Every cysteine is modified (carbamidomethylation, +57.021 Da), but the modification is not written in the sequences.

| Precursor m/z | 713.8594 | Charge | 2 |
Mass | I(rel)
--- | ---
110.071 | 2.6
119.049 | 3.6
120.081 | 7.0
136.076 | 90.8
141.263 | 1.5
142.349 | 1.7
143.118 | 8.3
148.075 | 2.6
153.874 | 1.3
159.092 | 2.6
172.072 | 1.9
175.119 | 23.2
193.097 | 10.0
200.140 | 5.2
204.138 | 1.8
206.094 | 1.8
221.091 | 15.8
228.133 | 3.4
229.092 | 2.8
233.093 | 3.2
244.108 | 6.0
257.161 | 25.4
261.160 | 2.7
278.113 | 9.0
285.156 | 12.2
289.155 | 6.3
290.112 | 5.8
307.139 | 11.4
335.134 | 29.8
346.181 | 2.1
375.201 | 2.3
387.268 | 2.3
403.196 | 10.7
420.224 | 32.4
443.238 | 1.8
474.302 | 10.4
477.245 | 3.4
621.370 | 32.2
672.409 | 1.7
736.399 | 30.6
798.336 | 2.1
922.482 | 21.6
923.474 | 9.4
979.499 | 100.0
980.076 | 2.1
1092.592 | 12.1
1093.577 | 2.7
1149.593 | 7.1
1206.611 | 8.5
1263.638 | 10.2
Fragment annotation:
ion	m/z
y8+	979.499
imm. Y	136.076
y5+	621.370
y6+	736.399
b4+	335.134
y2-NH3+	257.161
y1+	175.119
y7+	922.482
b2+	221.091
int GGGI	285.156
y9+	1092.592
a4+	307.139
y4+	474.302
y12+	1263.638
a2+	193.097
y7+ isotope	923.474
b3+	278.113
y11+	1206.611
y10+	1149.593
imm. F	120.081
int GW	244.108
int GGI	228.133
imm. W	159.092
y3+	387.268
int GGG	172.072
Candidate: YGGGIGWDFSLVR
Chance of being right: 0.99
Calculated mass: 1425.7041 Da
Matched intensity: 81%
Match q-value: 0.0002

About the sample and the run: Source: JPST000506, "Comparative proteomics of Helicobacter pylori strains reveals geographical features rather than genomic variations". The sample: organism: Helicobacter pylori. The protein sample was treated with trypsin for digestion.